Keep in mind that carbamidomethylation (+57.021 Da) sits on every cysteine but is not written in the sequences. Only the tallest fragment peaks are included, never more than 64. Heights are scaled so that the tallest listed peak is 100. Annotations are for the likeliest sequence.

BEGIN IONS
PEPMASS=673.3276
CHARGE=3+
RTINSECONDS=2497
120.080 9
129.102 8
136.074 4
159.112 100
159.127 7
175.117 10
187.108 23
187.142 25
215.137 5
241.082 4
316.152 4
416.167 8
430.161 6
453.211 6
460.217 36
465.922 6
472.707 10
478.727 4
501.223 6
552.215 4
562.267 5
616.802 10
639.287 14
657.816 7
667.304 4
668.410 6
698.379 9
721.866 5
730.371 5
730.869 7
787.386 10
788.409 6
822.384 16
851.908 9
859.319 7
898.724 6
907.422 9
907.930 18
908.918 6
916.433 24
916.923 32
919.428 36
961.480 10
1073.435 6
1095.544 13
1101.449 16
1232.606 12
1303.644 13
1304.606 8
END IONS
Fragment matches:
- 175.117: y1+
- 453.211: y3+
- 639.287: y4+
- 1095.544: y8+
- 1232.606: y9+
- 616.802: y9++
- 1303.644: y10+
- 730.371: y12++
- 787.386: y13++
- 851.908: y14++
- 916.433: y15++
- 187.108: b2+
- 316.152: b3+
- 721.866: y12-NH3++
- 907.422: y15-H2O++
- 907.930: y15-NH3++
- 159.112: a2+
- 136.074: imm. Y
- 730.869: y12++ isotope
Suggested sequence: SVEENGVAHTELIWYDR
Probability: 0.99
Theoretical neutral mass: 2016.9541 Da
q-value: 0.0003

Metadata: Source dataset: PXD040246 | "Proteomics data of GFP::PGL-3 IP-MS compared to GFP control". The biological material was derived from Caenorhabditis elegans. Immunoprecipitation-mass spectrometry was used to identify protein components of PGL granules in heat-stressed Caenorhabditis elegans embryos. GFP::PGL-3 was pulled down with GFP-Trap beads from extracts of embryos grown at 26 °C and compared with a GFP-only control pull-down. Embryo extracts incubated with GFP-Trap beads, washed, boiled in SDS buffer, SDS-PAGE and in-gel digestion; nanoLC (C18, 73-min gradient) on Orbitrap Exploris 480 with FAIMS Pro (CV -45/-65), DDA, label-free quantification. The sample: material: embryos; treatment: heat stress (26 °C); extract: GFP-Trap immunoprecipitation. The protein sample was treated with trypsin for digestion. Mass spectrometer Orbitrap Exploris 480, fragmentation HCD.